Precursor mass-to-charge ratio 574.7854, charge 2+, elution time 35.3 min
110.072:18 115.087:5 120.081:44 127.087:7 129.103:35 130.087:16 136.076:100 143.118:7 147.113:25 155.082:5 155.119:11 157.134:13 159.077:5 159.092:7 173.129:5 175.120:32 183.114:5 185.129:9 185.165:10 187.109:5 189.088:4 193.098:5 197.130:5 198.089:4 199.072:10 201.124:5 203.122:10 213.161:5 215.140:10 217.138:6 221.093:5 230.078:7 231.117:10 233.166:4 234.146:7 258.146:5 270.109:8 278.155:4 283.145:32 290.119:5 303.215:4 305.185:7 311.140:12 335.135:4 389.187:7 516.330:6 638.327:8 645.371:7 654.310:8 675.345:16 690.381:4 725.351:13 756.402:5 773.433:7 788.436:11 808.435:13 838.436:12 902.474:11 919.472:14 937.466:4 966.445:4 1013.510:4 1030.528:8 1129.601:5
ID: YFLAGYEASK
Match probability: 0.99
Mods: none
Molecular formula: C55H77N11O16
Measured neutral mass: 1147.556 Da
Order taken from the database: Y1-F2, G5-E7
Assigned peaks: 120.081 (imm. F) | 129.103 (y1-H2O) | 130.087 (y1-NH3) | 136.076 (imm. Y) | 147.113 (y1) | 234.146 (y2) | 283.145 (a2) | 305.185 (y3) | 311.140 (b2) | 654.310 (y6) | 725.351 (y7) | 838.436 (y8)

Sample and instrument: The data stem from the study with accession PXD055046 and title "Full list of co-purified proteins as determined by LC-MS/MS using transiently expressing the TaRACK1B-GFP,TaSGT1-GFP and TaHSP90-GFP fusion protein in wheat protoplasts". The sample material stems from Triticum aestivum. Conditions of this sample: material: protoplasts; genotype: transient expression of TaSGT1-GFP; treatment: bait TaSGT1-GFP; time: 16 h after transfection; extract: immunoprecipitation eluate. Digestion protease: trypsin. Fragment ions were generated by HCD.